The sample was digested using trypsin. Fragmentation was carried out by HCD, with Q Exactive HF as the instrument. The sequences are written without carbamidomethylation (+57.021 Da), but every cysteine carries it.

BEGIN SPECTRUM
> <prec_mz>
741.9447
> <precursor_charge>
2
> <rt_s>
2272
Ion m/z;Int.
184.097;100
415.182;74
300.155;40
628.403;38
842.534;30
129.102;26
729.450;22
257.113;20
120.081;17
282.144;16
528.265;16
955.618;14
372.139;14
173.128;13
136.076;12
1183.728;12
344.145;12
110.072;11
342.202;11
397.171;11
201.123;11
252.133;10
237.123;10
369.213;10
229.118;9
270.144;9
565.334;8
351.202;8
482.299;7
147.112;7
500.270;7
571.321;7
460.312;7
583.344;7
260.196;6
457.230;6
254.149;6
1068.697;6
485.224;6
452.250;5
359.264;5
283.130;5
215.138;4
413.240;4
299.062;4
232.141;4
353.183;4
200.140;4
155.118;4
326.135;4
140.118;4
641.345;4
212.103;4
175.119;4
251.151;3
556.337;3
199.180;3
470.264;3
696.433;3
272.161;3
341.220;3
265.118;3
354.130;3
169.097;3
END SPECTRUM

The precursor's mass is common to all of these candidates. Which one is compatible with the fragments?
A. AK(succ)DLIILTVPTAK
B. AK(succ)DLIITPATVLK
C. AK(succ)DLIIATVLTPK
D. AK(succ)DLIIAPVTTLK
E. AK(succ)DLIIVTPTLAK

Answer: B

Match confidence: 0.99
Fragment annotation:
  129.102 y1-H2O+
  147.112 y1+
  169.097 internal-PA
  173.128 internal-TV-CO
  201.123 internal-TV
  215.138 internal-IT
  229.118 internal-DL
  252.133 internal-TPA-H2O
  260.196 y2+
  270.144 internal-TPA
  272.161 a2+
  282.144 b2-H2O+
  283.130 b2-NH3+
  300.155 b2+
  342.202 internal-DLI
  344.145 internal-K(succ)D
  359.264 y3+
  369.213 internal-PATV
  397.171 b3-H2O+
  415.182 b3+
  457.230 internal-K(succ)DL
  460.312 y4+
  482.299 internal-PATVL
  500.270 a4+
  528.265 b4+
  628.403 y6+
  641.345 b5+
  729.450 y7+
  842.534 y8+
  955.618 y9+
  1068.697 y10+
  1183.728 y11+